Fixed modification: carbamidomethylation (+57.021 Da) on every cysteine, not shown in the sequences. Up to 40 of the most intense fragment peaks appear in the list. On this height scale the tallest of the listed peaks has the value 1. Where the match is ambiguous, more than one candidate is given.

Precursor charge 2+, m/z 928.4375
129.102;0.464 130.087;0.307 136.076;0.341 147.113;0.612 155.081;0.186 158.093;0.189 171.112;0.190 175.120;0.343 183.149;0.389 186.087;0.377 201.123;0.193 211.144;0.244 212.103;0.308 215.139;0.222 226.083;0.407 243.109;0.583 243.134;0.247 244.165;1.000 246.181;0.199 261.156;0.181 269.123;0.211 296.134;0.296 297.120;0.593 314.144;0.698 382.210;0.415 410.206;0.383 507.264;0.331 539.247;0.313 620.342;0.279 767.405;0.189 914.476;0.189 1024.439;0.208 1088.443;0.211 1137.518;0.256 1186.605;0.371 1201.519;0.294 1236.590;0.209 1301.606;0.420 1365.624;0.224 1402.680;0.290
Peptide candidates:
1. QNAIEVICSYM(ox)ESAPK | 90%
Modifications: oxidation on M11; Formula: C78H126N20O28S2; Monoisotopic mass: 1854.8492 Da; Mass error: +6.1 ppm; Share of listed intensity explained: 61%; Protein: Importin N-terminal domain-containing protein (imb-3, Q9N5V3); Position in protein: 272-287; Residues the ladder does not order: Q1-N2, I4-V6, C8-A14
Interpreted peaks:
129.102: y1-H2O
130.087: y1-NH3
136.076: Y immonium
147.113: y1
158.093: internal NA-CO
186.087: internal NA
215.139: internal IE-CO
226.083: b2-NH3
243.109: b2
243.134: internal IE
244.165: y2
296.134: b3-H2O
297.120: b3-NH3
314.144: b3
410.206: b4-NH3
539.247: b5-NH3
1024.439: y9-CH4SO
1088.443: y9
1137.518: y10-CH4SO
1201.519: y10
1236.590: y11-CH4SO

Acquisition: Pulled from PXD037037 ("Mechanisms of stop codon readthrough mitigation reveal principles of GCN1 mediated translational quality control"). Species listed for the study: Caenorhabditis elegans and Homo sapiens. Peptides were produced with trypsin as the protease. Mass spectrometer: Q Exactive HF. Fragmentation method: HCD.